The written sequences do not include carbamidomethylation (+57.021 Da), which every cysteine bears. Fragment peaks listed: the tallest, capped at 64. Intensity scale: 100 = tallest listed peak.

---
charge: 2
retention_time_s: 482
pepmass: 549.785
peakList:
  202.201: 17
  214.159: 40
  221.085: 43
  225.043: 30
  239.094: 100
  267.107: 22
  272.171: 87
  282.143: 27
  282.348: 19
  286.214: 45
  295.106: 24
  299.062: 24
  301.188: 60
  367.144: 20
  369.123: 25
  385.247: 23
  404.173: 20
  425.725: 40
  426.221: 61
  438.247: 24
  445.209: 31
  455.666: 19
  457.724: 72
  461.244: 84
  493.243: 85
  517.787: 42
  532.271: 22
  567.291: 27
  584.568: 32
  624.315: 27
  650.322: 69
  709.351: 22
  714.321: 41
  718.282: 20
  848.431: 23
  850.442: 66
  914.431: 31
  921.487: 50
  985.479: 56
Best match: IAK[+72.0211]M[+15.9949]EHGPK (90%)
Elemental formula: C47H79N13O15S
Calculated mass: 1097.5539 Da
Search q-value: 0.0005
Protein match: Serum response factor-binding protein 1 (SRFBP1, Q8NEF9)
Protein positions: 188-196
Measured neutral mass: 1097.555 Da
Interpreted peaks: y3 301.188, b3 385.247, y7-CH4SO++ 425.725, y4 438.247, y7++ 457.724, y8-CH4SO++ 461.244, y8++ 493.243, precursor-CH4SO++ 517.787, y5 567.291, y6-CH4SO 650.322, y6 714.321, y7-CH4SO 850.442, y7 914.431, y8-CH4SO 921.487, y8 985.479

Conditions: The sample derives from Homo sapiens. Sample details: strain: HepG2; material: cells; health: hepatoblastoma; genotype: SIRT1 knockout; extract: lysine lactylation peptide enrichment (pan anti-Kla). Digestion was done with trypsin. The mass spectrometer used was Q Exactive HF, with HCD as the fragmentation method.